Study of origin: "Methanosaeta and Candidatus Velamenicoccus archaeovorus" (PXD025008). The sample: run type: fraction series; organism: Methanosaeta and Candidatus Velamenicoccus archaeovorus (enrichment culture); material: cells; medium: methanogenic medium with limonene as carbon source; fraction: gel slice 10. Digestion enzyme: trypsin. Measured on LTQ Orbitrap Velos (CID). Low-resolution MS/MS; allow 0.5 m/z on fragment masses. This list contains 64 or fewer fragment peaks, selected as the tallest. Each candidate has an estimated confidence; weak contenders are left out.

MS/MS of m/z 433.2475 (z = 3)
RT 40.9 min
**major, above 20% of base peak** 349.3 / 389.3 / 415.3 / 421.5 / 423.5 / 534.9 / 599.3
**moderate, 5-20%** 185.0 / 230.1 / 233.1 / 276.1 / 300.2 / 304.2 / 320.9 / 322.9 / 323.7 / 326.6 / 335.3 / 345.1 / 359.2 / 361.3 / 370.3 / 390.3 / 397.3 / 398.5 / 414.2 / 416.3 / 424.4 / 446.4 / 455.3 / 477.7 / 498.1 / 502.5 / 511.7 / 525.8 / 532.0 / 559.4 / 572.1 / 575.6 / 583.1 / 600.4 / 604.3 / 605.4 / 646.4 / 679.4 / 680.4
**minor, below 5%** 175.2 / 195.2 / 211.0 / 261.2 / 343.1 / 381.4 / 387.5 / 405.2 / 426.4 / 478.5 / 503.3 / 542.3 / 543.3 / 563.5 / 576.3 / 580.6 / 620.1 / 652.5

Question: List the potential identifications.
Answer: TKFFQSGLLTR
Estimated probability: 99%
Also possible: -

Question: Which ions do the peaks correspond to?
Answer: {"y3": 389.3, "a3": 349.3, "y9++": 534.9, "y10++": 599.3, "b8-H2O++": 446.4, "b8++": 455.3, "y4": 502.5, "y6": 646.4, "b5++": 326.6, "y2": 276.1, "b6++": 370.3, "y5": 559.4, "b2": 230.1, "y3 isotope": 390.3, "y1": 175.2, "b5": 652.5, "y4 isotope": 503.3}